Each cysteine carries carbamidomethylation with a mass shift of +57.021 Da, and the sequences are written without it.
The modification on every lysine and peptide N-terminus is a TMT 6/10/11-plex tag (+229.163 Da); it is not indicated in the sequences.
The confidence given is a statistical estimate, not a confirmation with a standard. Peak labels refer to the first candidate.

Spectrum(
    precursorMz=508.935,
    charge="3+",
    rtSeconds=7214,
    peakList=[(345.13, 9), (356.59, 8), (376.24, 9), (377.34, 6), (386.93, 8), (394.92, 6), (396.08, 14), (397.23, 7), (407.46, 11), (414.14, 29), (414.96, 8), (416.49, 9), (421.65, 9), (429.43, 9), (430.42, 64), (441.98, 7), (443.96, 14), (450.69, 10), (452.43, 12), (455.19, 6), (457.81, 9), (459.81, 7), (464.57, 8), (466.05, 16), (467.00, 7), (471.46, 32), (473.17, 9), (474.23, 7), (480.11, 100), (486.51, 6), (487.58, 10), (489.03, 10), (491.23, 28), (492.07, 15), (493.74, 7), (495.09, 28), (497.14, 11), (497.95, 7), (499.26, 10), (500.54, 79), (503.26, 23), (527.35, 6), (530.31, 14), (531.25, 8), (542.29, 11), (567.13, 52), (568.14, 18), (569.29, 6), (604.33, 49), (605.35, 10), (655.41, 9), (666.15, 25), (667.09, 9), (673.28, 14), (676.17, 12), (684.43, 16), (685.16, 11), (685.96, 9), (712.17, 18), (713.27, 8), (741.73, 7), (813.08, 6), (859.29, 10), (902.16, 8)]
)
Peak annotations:
| m/z | ion |
|---|---|
| 466.05 | y3+ |
| 567.13 | y4+ |
| 666.15 | y5+ |
| 813.08 | y6+ |
| 712.17 | b5+ |
| 356.59 | b5++ |
| 859.29 | b6+ |
| 430.42 | b6++ |
| 480.11 | b7++ |
| 530.31 | b8++ |
| 455.19 | y7-H2O++ |
| 568.14 | y4+ M+1 |
| 667.09 | y5+ M+1 |
| 713.27 | b5+ M+1 |
Matches:
* TGPLNFVTCMR (confidence 0.90)
Chemical formula: C63[13C]4H110N17[15N]O18S2 | Theoretical neutral mass: 1523.7791 Da | Cleavages seen: 4 of 10 | Protein's organism: Homo sapiens | Precursor neutral mass: 1523.783 Da | Order taken from the database: T1-N5, C9-R11

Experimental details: organism=Homo sapiens. Recorded for this sample: run type: fraction series; material: hiPSC-derived pancreatic endocrine cells and adult pancreatic islets (mixed in TMT pool); extract: basic pH reversed-phase peptide fraction. The proteins underwent trypsin digestion. For these measurements the instrument was Orbitrap Fusion and fragmentation was done by CID. Fragment m/z values are accurate only to about 0.5.